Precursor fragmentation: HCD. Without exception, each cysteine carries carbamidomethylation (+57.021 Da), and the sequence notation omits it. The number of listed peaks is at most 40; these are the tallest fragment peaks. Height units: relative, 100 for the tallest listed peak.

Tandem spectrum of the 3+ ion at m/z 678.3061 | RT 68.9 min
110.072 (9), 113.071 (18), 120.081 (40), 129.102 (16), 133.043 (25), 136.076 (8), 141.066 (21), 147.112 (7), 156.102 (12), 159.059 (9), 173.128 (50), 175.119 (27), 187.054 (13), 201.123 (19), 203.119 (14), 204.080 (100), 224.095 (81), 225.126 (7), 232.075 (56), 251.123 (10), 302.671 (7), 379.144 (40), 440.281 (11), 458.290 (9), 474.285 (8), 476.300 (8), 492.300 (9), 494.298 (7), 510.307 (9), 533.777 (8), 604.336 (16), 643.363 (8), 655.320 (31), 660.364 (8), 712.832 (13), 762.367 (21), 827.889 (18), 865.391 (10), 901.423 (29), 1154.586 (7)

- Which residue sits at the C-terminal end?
  Arginine, written R.

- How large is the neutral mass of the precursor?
  That works out to 2031.896 Da: (m/z − 1.00728) × 3.

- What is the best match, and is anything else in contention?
  CAFMVDNEAIYDICRR
Certainty: almost certain

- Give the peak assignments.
  y1	175.119
y4	604.336
y4++	302.671
y8++	533.777
y10++	655.320
y11++	712.832
y12++	762.367
y13++	827.889
y14++	901.423
b2	232.075
b3	379.144
y6-NH3	865.391
a1	133.043
a2	204.080
imm. F	120.081
imm. Y	136.076

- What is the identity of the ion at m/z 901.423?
  The identity of the m/z 901.423 peak is y14++: the last 14 residues (FMVDNEAIYDICRR), charge 2+.

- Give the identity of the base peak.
  m/z 204.080, ion a2, the first 2 residues (CA), charge 1+, minus CO.